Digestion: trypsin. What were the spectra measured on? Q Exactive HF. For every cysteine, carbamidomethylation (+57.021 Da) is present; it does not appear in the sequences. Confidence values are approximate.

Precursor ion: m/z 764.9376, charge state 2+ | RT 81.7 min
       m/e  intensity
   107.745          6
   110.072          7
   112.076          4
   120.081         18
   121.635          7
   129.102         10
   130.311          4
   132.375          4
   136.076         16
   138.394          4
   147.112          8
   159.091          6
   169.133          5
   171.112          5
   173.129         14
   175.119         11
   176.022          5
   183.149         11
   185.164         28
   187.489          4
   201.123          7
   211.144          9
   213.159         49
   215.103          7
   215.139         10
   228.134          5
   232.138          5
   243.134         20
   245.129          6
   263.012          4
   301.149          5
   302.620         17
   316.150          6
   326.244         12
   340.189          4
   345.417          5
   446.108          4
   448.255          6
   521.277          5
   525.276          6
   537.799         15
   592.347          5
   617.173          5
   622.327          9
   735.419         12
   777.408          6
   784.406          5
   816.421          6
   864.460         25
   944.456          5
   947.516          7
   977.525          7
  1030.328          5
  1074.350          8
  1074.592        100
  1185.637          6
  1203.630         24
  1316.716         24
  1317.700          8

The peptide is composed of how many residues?
Its length is 13 residues.

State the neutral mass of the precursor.
The neutral mass is 1527.861 Da, from (m/z − 1.00728) × 2.

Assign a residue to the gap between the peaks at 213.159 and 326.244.
The match is leucine or isoleucine (L/I): gap 113.085, residue mass 113.084.

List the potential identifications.
IVIEPLELTQAFR [99%]

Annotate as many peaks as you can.
175.119 (y1), 521.277 (y4), 622.327 (y5), 735.419 (y6), 864.460 (y7), 977.525 (y8), 1074.592 (y9), 537.799 (y9^2), 1203.630 (y10), 1316.716 (y11), 213.159 (b2), 326.244 (b3), 1185.637 (y10-H2O), 185.164 (a2), 183.149 (internal-PL-CO), 211.144 (internal-PL), 215.139 (internal-LT), 243.134 (internal-IE), 301.149 (internal-TQA), 340.189 (internal-IEP), 120.081 (imm. F)

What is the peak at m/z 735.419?
m/z 735.419 = y6; the last 6 residues (LTQAFR), charge 1+.